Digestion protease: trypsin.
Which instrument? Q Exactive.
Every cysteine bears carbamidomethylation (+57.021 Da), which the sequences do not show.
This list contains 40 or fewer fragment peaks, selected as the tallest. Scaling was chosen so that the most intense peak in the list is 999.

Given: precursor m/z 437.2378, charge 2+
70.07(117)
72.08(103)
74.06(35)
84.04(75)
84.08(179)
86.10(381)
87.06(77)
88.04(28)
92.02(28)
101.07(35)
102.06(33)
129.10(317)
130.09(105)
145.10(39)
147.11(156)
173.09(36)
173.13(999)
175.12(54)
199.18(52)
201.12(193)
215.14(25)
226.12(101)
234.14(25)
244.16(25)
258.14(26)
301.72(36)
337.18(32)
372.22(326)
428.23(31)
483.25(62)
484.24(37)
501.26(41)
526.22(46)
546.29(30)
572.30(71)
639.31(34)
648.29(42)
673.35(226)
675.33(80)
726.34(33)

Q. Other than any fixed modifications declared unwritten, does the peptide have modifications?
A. The answer is no.

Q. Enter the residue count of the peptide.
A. 8 residues.

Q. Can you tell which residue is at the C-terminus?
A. K = lysine.

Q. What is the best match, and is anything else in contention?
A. {"SLTAEPQK": "almost certain"}

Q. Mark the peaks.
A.
| m/z | ion |
|---|---|
| 70.07 | immonium P |
| 74.06 | immonium T |
| 84.04 | immonium E-H2O |
| 84.08 | immonium K-NH3 |
| 86.10 | immonium L/I |
| 101.07 | immonium Q |
| 102.06 | immonium E |
| 129.10 | y1-H2O |
| 130.09 | y1-NH3 |
| 145.10 | int TA-CO |
| 147.11 | y1 |
| 173.09 | int TA |
| 173.13 | a2 |
| 201.12 | b2 |
| 215.14 | int LT |
| 226.12 | int PQ |
| 258.14 | y2-NH3 |
| 372.22 | y3 |
| 428.23 | precursor-H2O 2+ |
| 483.25 | y4-H2O |
| 484.24 | b5-H2O |
| 501.26 | y4 |
| 572.30 | y5 |
| 673.35 | y6 |

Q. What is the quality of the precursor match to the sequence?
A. The theoretical m/z is 437.2374, which gives an error of +0.8 ppm.

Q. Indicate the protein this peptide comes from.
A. Protein piccolo (PCLO, F7HKA9, Macaca mulatta), residues 1013 to 1020; number of other genes with the same peptide: 1.